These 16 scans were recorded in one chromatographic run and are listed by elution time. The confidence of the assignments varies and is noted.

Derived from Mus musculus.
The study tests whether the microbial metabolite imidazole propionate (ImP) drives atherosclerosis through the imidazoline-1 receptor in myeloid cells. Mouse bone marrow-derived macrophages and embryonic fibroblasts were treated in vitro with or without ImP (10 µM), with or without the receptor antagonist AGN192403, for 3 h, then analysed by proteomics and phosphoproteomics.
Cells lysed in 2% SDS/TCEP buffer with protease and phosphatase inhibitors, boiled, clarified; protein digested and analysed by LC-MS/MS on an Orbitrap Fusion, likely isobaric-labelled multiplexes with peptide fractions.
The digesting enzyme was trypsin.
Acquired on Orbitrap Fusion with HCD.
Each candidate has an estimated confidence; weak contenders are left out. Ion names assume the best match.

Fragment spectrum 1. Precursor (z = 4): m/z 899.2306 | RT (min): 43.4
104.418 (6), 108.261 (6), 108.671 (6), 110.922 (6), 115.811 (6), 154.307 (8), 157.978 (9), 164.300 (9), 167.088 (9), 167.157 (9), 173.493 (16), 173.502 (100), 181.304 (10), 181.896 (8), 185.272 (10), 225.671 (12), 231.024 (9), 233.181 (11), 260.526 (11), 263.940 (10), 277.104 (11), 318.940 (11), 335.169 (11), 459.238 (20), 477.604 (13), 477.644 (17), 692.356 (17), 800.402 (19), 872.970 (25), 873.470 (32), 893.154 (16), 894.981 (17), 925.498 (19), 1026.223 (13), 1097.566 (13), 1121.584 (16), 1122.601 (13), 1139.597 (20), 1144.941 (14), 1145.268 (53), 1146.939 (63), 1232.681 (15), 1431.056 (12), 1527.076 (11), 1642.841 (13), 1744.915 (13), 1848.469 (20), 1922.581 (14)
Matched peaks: 800.402 is y8, 1232.681 is y9 +K[TMTpro], 1744.915 is y15, 872.970 is y15²⁺, 893.154 is y22³⁺, 692.356 is b4, 925.498 is b14²⁺, 1121.584 is b27³⁺, 894.981 is precursor-NH3⁴⁺, 873.470 is y15²⁺ iso1
Assignment: [TMTpro]-ENSGPGAAAAAESK[TMTpro]PAAGESK[TMTpro]PTGGQQGR
Estimated probability: 60%

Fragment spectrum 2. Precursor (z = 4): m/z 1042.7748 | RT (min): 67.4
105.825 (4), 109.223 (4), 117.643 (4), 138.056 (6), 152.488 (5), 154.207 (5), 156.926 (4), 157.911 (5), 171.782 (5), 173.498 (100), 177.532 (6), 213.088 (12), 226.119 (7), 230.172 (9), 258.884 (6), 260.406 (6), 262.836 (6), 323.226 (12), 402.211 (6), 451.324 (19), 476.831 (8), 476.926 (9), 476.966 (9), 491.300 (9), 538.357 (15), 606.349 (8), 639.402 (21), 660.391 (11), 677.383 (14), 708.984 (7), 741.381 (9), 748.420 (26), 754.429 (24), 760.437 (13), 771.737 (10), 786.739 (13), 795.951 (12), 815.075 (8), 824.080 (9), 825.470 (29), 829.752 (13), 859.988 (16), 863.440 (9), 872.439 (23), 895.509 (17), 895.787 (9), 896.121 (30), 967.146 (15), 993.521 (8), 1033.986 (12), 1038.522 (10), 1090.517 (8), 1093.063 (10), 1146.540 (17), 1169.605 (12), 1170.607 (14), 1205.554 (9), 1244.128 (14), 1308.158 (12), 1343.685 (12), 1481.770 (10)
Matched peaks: 1090.517 is y11, 1205.554 is y12 +D, 1033.986 is y20²⁺, 1146.540 is y23²⁺ +PGA, 491.300 is b3²⁺ +[TMTpro]-DEK[TMTpro], 660.391 is b6²⁺ +PIQ, 760.437 is b8²⁺ +AE, 795.951 is b9²⁺ +A, 859.988 is b10²⁺ +Q, 895.509 is b11²⁺ +A, 1038.522 is precursor-NH3⁴⁺
Assignment: [TMTpro]-DEK[TMTpro]PIQAEAQASPGAPINQSGHQDTTGPGSTDAQR
Estimated probability: 90%

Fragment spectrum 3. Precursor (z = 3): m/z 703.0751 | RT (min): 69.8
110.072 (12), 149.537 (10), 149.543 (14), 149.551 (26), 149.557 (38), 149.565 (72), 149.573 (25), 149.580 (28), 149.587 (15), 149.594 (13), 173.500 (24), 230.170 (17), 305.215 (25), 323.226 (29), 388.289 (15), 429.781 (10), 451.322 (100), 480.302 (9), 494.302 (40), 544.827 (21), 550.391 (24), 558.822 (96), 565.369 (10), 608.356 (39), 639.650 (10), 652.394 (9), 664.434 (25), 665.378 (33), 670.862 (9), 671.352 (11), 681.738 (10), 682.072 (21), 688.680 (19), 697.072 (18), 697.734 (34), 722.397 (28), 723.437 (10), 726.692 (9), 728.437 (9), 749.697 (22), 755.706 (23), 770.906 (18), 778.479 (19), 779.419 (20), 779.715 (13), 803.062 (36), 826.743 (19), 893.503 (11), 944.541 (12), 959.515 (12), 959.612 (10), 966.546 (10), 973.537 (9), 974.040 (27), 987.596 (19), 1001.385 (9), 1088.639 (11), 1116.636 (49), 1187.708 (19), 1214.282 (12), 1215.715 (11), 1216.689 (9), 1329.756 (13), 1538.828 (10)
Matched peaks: 451.322 is y1 +K[TMTpro], 550.391 is y2 +V, 664.434 is y3 +N, 778.479 is y4 +N, 429.781 is b5²⁺, 987.596 is b6 +E, 494.302 is b6²⁺, 1116.636 is b7 +E, 558.822 is b7²⁺, 1215.715 is b8 +V, 608.356 is b8²⁺, 1329.756 is b9 +N, 665.378 is b9²⁺, 722.397 is b10²⁺ +N, 779.419 is b11²⁺ +N, 728.437 is b4-NH3, 770.906 is b11-NH3²⁺, 1088.639 is a7, 1187.708 is a8, 697.072 is precursor-H2O³⁺, 305.215 is cleaved tag
Assignment: [TMTpro]-RVNAIEEVNNNVK[TMTpro]
Estimated probability: 99%

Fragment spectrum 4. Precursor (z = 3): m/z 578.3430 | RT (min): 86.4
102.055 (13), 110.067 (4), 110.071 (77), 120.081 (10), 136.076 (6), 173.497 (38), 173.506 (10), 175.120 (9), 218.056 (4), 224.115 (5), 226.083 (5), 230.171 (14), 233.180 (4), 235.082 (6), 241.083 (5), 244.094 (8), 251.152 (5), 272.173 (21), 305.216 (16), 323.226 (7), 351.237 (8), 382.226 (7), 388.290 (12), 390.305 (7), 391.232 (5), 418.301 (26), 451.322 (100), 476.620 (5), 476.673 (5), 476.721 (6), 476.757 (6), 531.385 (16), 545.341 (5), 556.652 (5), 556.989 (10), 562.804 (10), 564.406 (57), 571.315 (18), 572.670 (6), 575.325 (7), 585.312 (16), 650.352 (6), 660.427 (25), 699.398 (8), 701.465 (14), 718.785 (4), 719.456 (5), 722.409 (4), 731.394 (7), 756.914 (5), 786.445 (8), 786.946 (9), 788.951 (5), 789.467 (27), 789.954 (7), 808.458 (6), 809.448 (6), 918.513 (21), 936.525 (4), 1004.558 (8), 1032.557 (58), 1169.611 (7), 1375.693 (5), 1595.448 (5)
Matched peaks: 451.322 is y1 +K[TMTpro], 564.406 is y2 +I, 701.465 is y3 +H, 351.237 is y3²⁺, 418.301 is b1 +[TMTpro]-I, 531.385 is b2 +L, 660.427 is b3 +E, 789.467 is b4 +E, 918.513 is b5 +E, 1032.557 is b6 +N, 1169.611 is b7 +H, 585.312 is b7²⁺, 390.305 is a1, 1004.558 is a6, 572.670 is precursor-NH3³⁺, 226.083 is int EN-H2O, 244.094 is int EN, 251.152 is int HI, 102.055 is immonium E, 110.071 is immonium H, 305.216 is cleaved tag
Assignment: [TMTpro]-ILEEENHIK[TMTpro]
Estimated probability: 99%

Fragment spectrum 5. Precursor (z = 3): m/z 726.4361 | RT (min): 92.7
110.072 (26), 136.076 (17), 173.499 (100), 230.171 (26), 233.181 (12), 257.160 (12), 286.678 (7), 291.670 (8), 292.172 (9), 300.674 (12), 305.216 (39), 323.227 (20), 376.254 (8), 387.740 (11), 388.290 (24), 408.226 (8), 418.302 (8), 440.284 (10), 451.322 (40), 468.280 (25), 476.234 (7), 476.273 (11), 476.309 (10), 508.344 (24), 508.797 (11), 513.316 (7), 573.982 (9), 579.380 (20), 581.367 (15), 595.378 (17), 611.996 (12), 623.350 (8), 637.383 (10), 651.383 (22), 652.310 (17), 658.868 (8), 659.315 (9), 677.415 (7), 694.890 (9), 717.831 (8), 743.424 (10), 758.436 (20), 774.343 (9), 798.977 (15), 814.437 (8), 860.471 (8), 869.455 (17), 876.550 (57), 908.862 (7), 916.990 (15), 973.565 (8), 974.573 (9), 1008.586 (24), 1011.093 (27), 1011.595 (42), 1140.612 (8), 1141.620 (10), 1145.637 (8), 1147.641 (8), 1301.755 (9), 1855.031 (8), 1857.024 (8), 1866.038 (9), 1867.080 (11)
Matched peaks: 451.322 is y1 +K[TMTpro], 579.380 is y2 +Q, 876.550 is y5 +PSI, 798.977 is y8²⁺ +C[Carbamidomethyl]QK[TMTpro], 468.280 is b1 +[TMTpro]-Y, 581.367 is b2 +I, 869.455 is b4 +C[Carbamidomethyl]Q, 1301.755 is b5 +K[TMTpro], 651.383 is b5²⁺, 743.424 is b7²⁺ +PS, 440.284 is a1, 136.076 is immonium Y, 305.216 is cleaved tag
Assignment: [TMTpro]-YIC[Carbamidomethyl]QK[TMTpro]PSIQK[TMTpro]
Estimated probability: 99%

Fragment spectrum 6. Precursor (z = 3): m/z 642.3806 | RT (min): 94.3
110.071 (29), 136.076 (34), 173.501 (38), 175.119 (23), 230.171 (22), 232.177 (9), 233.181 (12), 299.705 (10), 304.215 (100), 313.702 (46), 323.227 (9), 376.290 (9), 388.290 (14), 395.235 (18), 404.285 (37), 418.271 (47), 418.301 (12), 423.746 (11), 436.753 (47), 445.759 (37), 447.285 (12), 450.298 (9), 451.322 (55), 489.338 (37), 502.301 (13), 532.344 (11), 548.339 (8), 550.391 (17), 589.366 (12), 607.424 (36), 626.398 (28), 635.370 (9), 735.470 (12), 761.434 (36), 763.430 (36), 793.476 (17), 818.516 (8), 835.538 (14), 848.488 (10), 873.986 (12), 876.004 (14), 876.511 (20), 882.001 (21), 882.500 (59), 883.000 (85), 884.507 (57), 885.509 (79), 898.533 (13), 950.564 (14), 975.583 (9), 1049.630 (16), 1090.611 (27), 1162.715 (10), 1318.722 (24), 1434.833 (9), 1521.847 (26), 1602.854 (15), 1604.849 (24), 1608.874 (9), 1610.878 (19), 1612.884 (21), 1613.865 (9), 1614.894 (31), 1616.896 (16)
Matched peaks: 175.119 is y1 +R, 607.424 is y2 +K[TMTpro], 304.215 is y2²⁺, 835.538 is y4 +ID, 418.271 is y4²⁺, 950.564 is y5 +D, 1049.630 is y6 +V, 1162.715 is y7 +I, 1434.833 is y10 +GSQ, 761.434 is y11²⁺ +S, 404.285 is b1 +[TMTpro]-V, 548.339 is b3 +SG, 635.370 is b4 +S, 763.430 is b5 +Q, 876.511 is b6 +I, 975.583 is b7 +V, 1090.611 is b8 +D, 1318.722 is b10 +ID, 818.516 is y4-NH3, 376.290 is a1
Assignment: [TMTpro]-VSGSQIVDIDK[TMTpro]R
Estimated probability: 99%

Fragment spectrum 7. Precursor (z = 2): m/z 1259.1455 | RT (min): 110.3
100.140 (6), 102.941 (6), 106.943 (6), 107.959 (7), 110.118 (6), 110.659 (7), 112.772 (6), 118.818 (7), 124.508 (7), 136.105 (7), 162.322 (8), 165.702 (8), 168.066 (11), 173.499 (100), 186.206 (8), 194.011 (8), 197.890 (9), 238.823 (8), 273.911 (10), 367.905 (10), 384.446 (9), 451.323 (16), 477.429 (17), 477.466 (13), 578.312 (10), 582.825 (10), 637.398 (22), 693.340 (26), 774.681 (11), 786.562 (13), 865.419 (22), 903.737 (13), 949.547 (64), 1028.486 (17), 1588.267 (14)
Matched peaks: 451.323 is y1 +K[TMTpro], 637.398 is y2 +W, 949.547 is y5 +PNT, 578.312 is b3 +[TMTpro]-SEG, 693.340 is b4 +D, 865.419 is b6 +TA, 1028.486 is b7 +Y
Assignment: [TMTpro]-SEGDTAYGQQVQPNTWK[TMTpro]
Estimated probability: 90%

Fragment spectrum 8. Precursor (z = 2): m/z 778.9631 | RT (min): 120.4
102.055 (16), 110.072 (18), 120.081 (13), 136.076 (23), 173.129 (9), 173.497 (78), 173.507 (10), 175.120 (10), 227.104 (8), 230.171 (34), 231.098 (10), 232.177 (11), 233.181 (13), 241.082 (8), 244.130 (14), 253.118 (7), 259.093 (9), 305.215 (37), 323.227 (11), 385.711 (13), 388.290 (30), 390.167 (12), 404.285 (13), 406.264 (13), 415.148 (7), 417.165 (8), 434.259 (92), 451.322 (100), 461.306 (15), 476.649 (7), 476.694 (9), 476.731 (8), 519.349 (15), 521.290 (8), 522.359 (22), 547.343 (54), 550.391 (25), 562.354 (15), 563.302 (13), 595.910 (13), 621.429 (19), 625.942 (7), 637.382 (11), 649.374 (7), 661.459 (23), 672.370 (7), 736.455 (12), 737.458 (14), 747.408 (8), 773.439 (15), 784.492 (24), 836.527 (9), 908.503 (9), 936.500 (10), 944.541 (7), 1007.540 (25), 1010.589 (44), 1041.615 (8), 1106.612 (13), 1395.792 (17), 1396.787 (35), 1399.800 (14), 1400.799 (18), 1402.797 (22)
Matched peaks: 451.322 is y1 +K[TMTpro], 550.391 is y2 +V, 621.429 is y3 +A, 784.492 is y4 +Y, 1010.589 is y6 +PE, 434.259 is b1 +[TMTpro]-E, 547.343 is b2 +L, 773.439 is b4 +PE, 936.500 is b5 +Y, 1007.540 is b6 +A, 1106.612 is b7 +V, 406.264 is a1, 519.349 is a2, 908.503 is a5, 390.167 is int PEY, 102.055 is immonium E, 136.076 is immonium Y, 305.215 is cleaved tag
Assignment: [TMTpro]-ELPEYAVK[TMTpro]
Estimated probability: 99%

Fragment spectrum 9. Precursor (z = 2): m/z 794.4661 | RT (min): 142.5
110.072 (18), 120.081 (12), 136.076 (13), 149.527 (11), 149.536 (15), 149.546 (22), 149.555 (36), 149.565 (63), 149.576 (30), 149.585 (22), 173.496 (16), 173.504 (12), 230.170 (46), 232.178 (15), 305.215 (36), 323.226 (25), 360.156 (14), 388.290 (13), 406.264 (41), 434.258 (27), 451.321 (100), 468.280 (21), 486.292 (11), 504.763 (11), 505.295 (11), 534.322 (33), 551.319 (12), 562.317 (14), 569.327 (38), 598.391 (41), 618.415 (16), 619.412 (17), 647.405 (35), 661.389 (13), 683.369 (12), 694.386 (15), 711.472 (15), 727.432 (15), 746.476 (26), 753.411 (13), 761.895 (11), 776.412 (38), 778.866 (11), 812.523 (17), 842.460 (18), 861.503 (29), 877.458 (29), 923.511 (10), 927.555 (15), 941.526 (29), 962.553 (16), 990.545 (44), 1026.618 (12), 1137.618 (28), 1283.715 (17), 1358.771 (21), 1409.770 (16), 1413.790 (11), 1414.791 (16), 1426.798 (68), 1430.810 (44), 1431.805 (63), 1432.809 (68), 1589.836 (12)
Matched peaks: 451.321 is y1 +K[TMTpro], 598.391 is y2 +F, 711.472 is y3 +L, 812.523 is y4 +T, 927.555 is y5 +D, 1026.618 is y6 +V, 434.258 is b1 +[TMTpro]-E, 562.317 is b2 +Q, 661.389 is b3 +V, 776.412 is b4 +D, 877.458 is b5 +T, 990.545 is b6 +L, 1137.618 is b7 +F, 505.295 is y6-NH3²⁺, 569.327 is y7-NH3²⁺, 406.264 is a1, 534.322 is a2, 962.553 is a6, 120.081 is immonium F, 305.215 is cleaved tag
Assignment: [TMTpro]-EQVDTLFK[TMTpro]
Estimated probability: 99%

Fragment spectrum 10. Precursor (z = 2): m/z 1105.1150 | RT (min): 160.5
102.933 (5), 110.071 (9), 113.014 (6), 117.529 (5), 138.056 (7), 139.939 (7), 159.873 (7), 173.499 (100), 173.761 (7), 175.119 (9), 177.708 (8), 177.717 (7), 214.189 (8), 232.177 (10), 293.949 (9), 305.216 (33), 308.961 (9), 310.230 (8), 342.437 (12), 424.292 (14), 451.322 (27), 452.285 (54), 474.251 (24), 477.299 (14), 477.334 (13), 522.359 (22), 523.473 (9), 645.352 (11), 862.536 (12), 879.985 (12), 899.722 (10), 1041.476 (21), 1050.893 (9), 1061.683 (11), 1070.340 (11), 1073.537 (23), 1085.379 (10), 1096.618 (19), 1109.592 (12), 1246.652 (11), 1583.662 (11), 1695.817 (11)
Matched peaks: 451.322 is y1 +K[TMTpro], 522.359 is y2 +A, 1109.592 is y7, 1246.652 is y8 +H, 452.285 is b1 +[TMTpro]-F, 862.536 is b5, 424.292 is a1, 1096.618 is precursor-NH3²⁺, 110.071 is immonium H, 305.216 is cleaved tag
Assignment: [TMTpro]-FPSLLTHNENMVAK[TMTpro]
Estimated probability: 90%

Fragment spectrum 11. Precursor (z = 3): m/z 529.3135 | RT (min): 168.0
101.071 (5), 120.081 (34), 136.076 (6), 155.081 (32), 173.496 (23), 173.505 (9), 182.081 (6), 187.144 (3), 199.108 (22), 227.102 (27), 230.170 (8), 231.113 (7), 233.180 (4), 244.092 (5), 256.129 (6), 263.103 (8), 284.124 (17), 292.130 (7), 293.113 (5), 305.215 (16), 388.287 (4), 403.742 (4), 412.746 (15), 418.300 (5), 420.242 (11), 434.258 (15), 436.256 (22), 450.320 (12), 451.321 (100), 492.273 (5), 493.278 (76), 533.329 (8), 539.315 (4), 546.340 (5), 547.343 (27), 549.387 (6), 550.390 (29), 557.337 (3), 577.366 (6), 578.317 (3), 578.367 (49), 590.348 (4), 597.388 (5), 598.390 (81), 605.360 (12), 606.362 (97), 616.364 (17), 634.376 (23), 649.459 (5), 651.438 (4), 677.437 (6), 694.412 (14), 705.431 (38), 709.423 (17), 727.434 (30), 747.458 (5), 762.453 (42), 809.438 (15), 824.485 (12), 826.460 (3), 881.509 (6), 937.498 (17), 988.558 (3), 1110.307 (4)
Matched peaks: 451.321 is y1 +K[TMTpro], 598.390 is y2 +F, 727.434 is y3 +E, 824.485 is y4 +P, 412.746 is y4²⁺, 881.509 is y5 +G, 436.256 is b1 +[TMTpro]-M, 493.278 is b2 +G, 606.362 is b3 +I, 705.431 is b4 +V, 762.453 is b5 +G, 988.558 is b7 +PE, 709.423 is y3-H2O, 403.742 is y4-H2O²⁺, 578.367 is a3, 677.437 is a4, 155.081 is int GP, 199.108 is int PE-CO, 227.102 is int PE, 284.124 is int GPE, 120.081 is immonium F, 305.215 is cleaved tag
Assignment: [TMTpro]-MGIVGPEFK[TMTpro]
Estimated probability: 99%

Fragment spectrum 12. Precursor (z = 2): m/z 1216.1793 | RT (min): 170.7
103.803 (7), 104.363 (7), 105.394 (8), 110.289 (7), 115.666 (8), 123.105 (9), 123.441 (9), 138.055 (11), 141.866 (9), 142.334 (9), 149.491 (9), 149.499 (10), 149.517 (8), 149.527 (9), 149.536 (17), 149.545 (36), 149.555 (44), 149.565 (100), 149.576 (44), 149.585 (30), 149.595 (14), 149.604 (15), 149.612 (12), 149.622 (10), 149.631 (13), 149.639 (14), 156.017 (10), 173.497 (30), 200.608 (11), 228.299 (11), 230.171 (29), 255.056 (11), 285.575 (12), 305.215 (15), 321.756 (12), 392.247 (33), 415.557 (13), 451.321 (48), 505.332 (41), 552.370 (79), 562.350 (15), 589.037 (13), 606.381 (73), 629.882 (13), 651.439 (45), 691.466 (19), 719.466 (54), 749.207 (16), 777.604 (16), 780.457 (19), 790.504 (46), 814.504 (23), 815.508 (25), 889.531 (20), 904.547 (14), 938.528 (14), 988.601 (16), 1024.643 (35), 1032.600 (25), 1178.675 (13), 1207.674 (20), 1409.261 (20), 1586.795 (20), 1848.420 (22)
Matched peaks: 451.321 is y1 +K[TMTpro], 552.370 is y2 +T, 651.439 is y3 +V, 814.504 is y4 +Y, 1024.643 is y6 +PL, 392.247 is b1 +[TMTpro]-S, 505.332 is b2 +I, 606.381 is b3 +T, 719.466 is b4 +I, 790.504 is b5 +A, 904.547 is b6 +N, 1032.600 is b7 +Q, 691.466 is a4, 1207.674 is precursor-NH3²⁺, 305.215 is cleaved tag
Assignment: [TMTpro]-SITIANQTNC[Carbamidomethyl]PLYVTK[TMTpro]
Estimated probability: 99%

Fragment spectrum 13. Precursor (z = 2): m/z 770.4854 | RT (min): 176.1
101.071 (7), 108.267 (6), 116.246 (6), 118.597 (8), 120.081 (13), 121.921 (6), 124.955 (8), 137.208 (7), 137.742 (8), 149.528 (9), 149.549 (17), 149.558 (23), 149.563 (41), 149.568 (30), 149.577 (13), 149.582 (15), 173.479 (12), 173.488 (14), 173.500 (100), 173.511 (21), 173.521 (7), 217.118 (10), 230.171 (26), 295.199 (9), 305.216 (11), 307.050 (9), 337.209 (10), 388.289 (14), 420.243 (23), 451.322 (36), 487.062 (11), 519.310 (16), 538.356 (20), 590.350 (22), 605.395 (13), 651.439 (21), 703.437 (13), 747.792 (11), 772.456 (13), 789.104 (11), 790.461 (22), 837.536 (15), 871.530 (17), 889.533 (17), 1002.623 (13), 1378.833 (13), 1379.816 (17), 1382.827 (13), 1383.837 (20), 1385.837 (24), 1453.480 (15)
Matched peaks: 451.322 is y1 +K[TMTpro], 538.356 is y2 +S, 651.439 is y3 +L, 837.536 is y5 +SV, 420.243 is b1 +[TMTpro]-D, 519.310 is b2 +V, 590.350 is b3 +A, 703.437 is b4 +L, 790.461 is b5 +S, 889.533 is b6 +V, 1002.623 is b7 +L, 772.456 is b5-H2O, 871.530 is b6-H2O, 305.216 is cleaved tag
Assignment: [TMTpro]-DVALSVLSK[TMTpro]
Estimated probability: 99%

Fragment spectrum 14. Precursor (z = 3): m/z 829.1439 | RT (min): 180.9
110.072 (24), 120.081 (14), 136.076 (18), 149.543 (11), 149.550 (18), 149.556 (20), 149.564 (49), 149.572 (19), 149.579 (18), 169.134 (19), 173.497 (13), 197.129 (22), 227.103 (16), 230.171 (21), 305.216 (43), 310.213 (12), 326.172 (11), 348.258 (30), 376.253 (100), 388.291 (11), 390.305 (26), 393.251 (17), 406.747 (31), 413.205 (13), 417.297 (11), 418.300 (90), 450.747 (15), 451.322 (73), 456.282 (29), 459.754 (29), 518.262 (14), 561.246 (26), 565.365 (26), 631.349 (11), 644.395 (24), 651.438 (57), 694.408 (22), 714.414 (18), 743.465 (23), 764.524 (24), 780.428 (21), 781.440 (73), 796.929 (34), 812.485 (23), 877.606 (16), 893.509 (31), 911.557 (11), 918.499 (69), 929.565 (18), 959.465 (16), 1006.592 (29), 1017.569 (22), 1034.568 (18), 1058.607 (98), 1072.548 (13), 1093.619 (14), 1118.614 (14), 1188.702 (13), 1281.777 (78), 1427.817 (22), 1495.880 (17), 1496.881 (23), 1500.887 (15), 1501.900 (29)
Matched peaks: 451.322 is y1 +K[TMTpro], 565.365 is y2 +N, 694.408 is y3 +E, 781.440 is y4 +S, 918.499 is y5 +H, 459.754 is y5²⁺, 1017.569 is y6 +V, 1118.614 is y7 +T, 1427.817 is y10 +PVL, 714.414 is y10²⁺, 1034.568 is y16²⁺, 418.300 is b1 +[TMTpro]-L, 644.395 is b3 +PE, 743.465 is b4 +V, 929.565 is b6 +SV, 1058.607 is b7 +E, 450.747 is y5-H2O²⁺, 812.485 is b5-H2O, 911.557 is b6-H2O, 390.305 is a1, 169.134 is int PV-CO, 197.129 is int PV, 227.103 is int PE, 310.213 is int PVL, 326.172 is int PEV, 413.205 is int PEVS, 110.072 is immonium H, 305.216 is cleaved tag
Assignment: [TMTpro]-LPEVSVEPVLTVHSENK[TMTpro]
Estimated probability: 99%

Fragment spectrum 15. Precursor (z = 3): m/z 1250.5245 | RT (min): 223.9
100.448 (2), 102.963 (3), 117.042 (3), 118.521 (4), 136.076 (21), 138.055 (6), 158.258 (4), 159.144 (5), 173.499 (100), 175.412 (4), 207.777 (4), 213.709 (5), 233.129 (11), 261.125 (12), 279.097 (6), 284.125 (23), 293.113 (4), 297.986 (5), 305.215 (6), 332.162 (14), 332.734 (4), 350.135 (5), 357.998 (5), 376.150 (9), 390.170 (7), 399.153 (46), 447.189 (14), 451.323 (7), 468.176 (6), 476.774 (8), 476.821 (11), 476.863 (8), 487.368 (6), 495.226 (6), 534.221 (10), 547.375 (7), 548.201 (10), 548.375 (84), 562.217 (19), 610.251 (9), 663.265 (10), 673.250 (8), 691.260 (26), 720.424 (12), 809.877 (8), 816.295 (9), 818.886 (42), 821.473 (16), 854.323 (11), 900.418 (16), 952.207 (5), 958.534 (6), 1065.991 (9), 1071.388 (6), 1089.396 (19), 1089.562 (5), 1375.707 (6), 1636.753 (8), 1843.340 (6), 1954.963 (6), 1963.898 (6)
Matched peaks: 451.323 is y1 +K[TMTpro], 548.375 is y2 +P, 720.424 is y4 +GD, 821.473 is y5 +T, 958.534 is y6 +H, 1089.562 is y7 +M, 1636.753 is y12, 818.886 is y12²⁺, 900.418 is y13²⁺ +Y, 1065.991 is y16²⁺ +PYA, 293.113 is b2 +[Acetyl]-SY, 390.170 is b3 +P, 691.260 is b6 +ADD, 854.323 is b7 +Y, 809.877 is y12-H2O²⁺, 673.250 is b6-H2O, 663.265 is a6, 284.125 is int PAD, 332.162 is int YPA, 350.135 is int AYD, 376.150 is int YDP, 399.153 is int PADD, 447.189 is int YPAD, 495.226 is int PYAY, 548.201 is int PGDYD, 562.217 is int PADDY, 136.076 is immonium Y, 305.215 is cleaved tag
Assignment: [Acetyl]-SYPADDYESEAAYDPYAYPGDYDMHTGDPK[TMTpro]
Estimated probability: 90%

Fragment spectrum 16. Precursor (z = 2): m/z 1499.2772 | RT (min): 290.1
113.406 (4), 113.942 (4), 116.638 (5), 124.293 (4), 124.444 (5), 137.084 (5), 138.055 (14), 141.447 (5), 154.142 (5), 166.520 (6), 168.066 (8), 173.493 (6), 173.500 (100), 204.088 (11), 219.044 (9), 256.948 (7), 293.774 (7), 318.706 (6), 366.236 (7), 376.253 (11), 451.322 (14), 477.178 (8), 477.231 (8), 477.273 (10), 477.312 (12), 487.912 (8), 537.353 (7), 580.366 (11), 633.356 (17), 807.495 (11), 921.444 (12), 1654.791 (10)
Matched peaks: 451.322 is y1 +K[TMTpro], 580.366 is y2 +E, 807.495 is y4 +NL, 376.253 is b1 +[TMTpro]-A, 633.356 is b3 +QE, 921.444 is b6 +AC[Carbamidomethyl]G
Assignment: [TMTpro]-AQEAC[Carbamidomethyl]GPLEMDSALSVVQNLEK[TMTpro]
Estimated probability: 90%